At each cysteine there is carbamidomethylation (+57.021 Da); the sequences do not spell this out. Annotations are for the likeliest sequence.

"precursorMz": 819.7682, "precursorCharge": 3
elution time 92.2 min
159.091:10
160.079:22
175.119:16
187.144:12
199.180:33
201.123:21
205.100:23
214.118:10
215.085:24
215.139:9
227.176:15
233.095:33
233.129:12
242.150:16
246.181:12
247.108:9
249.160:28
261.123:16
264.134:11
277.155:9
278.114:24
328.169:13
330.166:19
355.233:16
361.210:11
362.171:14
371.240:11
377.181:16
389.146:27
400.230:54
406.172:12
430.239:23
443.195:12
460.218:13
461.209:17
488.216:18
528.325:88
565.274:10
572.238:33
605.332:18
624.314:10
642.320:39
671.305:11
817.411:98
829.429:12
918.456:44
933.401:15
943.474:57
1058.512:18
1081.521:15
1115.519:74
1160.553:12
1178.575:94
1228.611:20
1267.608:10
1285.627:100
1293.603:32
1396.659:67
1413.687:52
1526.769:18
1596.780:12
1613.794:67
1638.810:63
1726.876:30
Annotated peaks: 175.119 y1 +R; 400.230 y3 +PQ; 528.325 y4 +K; 829.429 y6 +WD; 943.474 y7 +N; 1115.519 y9 +GD; 1228.611 y10 +L; 1285.627 y11 +G; 1413.687 y12 +Q; 1526.769 y13 +I; 1613.794 y14 +S; 1726.876 y15 +I; 227.176 b2 +IL; 355.233 b3 +Q; 1267.608 y11-H2O; 1396.659 y12-NH3; 1596.780 y14-NH3; 199.180 a2; 201.123 int. IS; 214.118 int. NV; 242.150 int. LQ; 278.114 int. YN; 377.181 int. YNV; 406.172 int. QYN; 159.091 W immonium
Possible peptides:
  ILQYNVISIQGLGDNWDKPQR [very high, 99%]
Mods: none; Monoisotopic mass: 2456.2812 Da; Precursor error: +0.6 ppm; Observed mass: 2456.283 Da
Probable second peptide in the scan: MTLDPYTPDMLDVK (2+, m/z 819.89): 233.095 b2; 246.181 y2; 361.210 y3; 461.209 b4; 605.332 y5; 817.411 y7; 918.456 y8; 1081.521 y9; 1178.575 y10; 1293.603 y11

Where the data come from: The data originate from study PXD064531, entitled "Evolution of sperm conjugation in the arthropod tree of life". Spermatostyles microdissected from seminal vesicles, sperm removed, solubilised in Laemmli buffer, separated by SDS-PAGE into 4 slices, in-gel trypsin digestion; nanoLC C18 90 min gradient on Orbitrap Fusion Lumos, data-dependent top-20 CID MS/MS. enzyme=trypsin. The instrument was Orbitrap Fusion Lumos.